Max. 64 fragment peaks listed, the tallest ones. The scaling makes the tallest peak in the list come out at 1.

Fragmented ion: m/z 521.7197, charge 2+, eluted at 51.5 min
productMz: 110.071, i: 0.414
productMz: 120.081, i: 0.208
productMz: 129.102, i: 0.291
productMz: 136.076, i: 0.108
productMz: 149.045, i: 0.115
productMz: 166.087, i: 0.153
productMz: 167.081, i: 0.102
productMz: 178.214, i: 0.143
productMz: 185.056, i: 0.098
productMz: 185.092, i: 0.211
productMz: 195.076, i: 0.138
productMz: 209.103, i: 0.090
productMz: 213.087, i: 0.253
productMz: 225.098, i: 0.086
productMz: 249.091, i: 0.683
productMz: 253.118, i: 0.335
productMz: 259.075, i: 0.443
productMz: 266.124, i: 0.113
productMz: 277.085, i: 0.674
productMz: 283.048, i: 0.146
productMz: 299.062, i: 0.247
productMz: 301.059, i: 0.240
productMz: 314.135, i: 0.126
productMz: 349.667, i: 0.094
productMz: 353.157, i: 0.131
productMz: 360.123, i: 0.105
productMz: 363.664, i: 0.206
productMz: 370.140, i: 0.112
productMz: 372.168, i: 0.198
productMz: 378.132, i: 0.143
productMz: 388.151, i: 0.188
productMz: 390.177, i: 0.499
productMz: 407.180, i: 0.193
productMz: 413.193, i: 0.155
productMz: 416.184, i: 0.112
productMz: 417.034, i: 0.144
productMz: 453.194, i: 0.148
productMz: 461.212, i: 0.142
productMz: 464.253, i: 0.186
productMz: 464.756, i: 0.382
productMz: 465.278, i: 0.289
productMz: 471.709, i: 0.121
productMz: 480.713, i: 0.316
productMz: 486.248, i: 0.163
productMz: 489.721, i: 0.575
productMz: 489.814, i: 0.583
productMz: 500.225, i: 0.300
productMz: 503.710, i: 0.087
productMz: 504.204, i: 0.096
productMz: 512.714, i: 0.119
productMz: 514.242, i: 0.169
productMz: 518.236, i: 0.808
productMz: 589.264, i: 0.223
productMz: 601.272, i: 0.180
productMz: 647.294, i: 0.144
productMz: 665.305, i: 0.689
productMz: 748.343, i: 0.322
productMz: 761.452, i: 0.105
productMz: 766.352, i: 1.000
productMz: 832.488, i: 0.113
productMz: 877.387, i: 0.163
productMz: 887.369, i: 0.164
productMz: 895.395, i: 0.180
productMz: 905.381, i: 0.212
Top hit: M(ox)ETFGAHSF
Posterior probability: 99%
Calculated mass: 1041.4226 Da | Error: +2.2 ppm | Cleavages seen: 8 of 8 | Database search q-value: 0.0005 | Source protein: L-serine dehydratase/L-threonine deaminase (SDS, P20132) | Protein positions: 193-201 | Neutral mass: 1041.425 Da
Peak identities:
mz,ion
166.087,y1
253.118,y2
390.177,y3
461.212,y4
518.236,y5
665.305,y6
766.352,y7
895.395,y8
277.085,b2
378.132,b3
372.168,y3-H2O
500.225,y5-H2O
647.294,y6-H2O
748.343,y7-H2O
877.387,y8-H2O
213.087,b2-CH4SO
259.075,b2-H2O
314.135,b3-CH4SO
360.123,b3-H2O
589.264,b6-CH4SO
249.091,a2
489.721,precursor-CH4SO(2+)
512.714,precursor-H2O(2+)
209.103,AH internal
225.098,HS internal
266.124,GAH internal
353.157,GAHS internal
413.193,FGAH internal
110.071,immonium H
120.081,immonium F

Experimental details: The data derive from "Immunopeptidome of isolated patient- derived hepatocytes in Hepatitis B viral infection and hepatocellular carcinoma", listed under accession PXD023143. The sample material stems from Homo sapiens. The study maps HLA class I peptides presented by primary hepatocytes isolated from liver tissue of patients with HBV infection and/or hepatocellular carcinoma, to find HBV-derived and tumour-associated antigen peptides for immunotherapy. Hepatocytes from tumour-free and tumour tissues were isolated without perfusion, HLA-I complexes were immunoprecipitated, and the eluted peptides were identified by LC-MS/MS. Recorded for this sample: extract: HLA-I bound peptides (immunoprecipitation). The peptides were analyzed without enzymatic digestion. Setup: Orbitrap Fusion Lumos, HCD.